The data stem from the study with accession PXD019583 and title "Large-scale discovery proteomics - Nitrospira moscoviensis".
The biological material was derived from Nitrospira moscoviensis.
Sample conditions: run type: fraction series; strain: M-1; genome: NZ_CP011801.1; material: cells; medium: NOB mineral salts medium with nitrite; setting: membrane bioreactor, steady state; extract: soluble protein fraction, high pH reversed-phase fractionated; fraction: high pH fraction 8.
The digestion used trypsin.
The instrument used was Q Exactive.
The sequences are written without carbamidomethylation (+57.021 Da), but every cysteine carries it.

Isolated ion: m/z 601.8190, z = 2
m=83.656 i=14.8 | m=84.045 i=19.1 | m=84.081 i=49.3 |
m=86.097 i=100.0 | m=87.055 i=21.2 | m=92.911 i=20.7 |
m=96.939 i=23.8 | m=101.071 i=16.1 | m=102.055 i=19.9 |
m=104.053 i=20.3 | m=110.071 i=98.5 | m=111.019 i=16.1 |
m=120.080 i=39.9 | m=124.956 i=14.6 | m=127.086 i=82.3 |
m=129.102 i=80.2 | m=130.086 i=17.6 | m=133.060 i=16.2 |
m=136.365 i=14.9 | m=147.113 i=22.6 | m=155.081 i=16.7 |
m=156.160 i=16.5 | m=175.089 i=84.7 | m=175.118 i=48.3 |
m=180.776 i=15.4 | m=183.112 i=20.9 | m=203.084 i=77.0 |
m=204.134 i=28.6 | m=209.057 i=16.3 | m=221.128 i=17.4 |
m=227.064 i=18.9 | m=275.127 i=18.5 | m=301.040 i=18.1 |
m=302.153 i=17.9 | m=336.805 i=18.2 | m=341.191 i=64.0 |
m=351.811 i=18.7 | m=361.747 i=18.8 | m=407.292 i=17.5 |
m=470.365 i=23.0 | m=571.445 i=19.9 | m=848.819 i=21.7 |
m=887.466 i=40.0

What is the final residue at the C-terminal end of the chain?
Lysine, K.

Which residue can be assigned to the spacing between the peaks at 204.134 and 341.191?
Spacing 137.057 -> histidine (H), residue mass 137.059.

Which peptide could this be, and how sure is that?
AMLGTFLQHGK
How sure: 99%
Lower-ranked matches: none

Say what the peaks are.
84.05 is Imm-Q-NH3; 84.08 is Imm-K-NH3; 86.10 is Imm-L/I; 101.07 is Imm-Q; 104.05 is Imm-M; 110.07 is Imm-H; 120.08 is Imm-F; 129.10 is y1-H2O; 130.09 is y1-NH3; 147.11 is y1; 175.09 is a2; 203.08 is b2; 204.13 is y2; 302.15 is int(MLG); 341.19 is y3; 887.47 is y8

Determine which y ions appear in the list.
y1, y2, y3 and y8.

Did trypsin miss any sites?
Missed cleavages: none.

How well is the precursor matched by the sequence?
Error -3.6 ppm vs. calculated m/z 601.8212.

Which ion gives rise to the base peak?
m/z 86.097 is Imm-L/I: the immonium ion of leucine or isoleucine.